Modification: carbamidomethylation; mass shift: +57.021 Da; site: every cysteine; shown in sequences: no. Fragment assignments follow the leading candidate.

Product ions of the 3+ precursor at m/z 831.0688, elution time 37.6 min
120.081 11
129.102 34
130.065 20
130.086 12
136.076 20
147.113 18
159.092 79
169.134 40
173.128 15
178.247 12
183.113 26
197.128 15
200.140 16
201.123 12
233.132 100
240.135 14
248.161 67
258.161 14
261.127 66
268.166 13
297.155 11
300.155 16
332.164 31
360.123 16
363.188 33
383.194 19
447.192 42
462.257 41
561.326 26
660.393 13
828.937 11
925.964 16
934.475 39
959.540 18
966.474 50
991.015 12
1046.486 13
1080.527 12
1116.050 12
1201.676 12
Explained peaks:
  129.102 y1-18
  130.086 y1-17
  147.113 y1
  197.128 b2-64
  233.132 a2
  248.161 y2
  261.127 b2
  268.166 b3-64
  300.155 int. LAD
  332.164 b3
  360.123 int. PDM[Oxidation]
  363.188 y3
  383.194 b4-64
  447.192 b4
  462.257 y4
  561.326 y5
  660.393 y6
  934.475 y18-64^2
  959.540 y9
  966.474 y18^2
  1080.527 y20^2
  1116.050 y21^2
  1201.676 y11
Suggested sequence: M[Oxidation]LADLPDM[Oxidation]ANADNKGELVVVDTK
Conf.: 0.90
Formula: C104H175N27O39S2 | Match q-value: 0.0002 | Residues whose order the peaks leave open: M1-L2, P6-D12, N13-K14, G15-L17

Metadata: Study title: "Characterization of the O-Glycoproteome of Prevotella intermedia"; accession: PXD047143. Biological source: Prevotella intermedia ATCC 25611 = DSM 20706. The sample: strain: ATCC 25611. The peptides result from digestion with trypsin. Instrument of acquisition: Orbitrap Fusion Lumos.